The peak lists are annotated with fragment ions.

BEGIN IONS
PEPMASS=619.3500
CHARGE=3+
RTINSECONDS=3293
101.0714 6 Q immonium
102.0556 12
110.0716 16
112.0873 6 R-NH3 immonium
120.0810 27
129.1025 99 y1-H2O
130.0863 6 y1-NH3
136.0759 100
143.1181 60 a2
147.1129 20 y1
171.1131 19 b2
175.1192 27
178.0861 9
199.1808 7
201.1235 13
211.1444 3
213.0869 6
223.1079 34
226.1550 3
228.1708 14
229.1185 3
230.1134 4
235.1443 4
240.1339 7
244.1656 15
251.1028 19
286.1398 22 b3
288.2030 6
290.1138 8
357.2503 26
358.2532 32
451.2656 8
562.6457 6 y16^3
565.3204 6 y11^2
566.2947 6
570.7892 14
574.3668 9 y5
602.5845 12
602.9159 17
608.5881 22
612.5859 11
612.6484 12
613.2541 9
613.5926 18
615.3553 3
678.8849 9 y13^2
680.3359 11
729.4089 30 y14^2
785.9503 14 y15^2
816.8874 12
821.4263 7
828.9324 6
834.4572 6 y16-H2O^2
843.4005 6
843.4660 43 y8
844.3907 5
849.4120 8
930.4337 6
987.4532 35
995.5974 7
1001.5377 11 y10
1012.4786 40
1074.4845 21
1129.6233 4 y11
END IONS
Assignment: GIDLTQVKGTGPDGRITK
Match confidence: 0.90
PTMs: none
Monoisotopic mass: 1855.0163 Da
Error: +6.4 ppm
Share of listed intensity explained: 35%
Cleavages seen: 9 of 17
Organism: Homo sapiens
Measured neutral mass: 1855.028 Da
Order not fixed by the main ion series: G1-I2, Q6-V7, G9-T10, G11-D13, G14-T17

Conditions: Species sampled: Homo sapiens. Sample details: strain: K562; material: nuclear fraction; extract: total protein; method: nanoLC-MS/MS Q Exactive Plus, data-dependent. Digestion: trypsin. Fragmentation: HCD.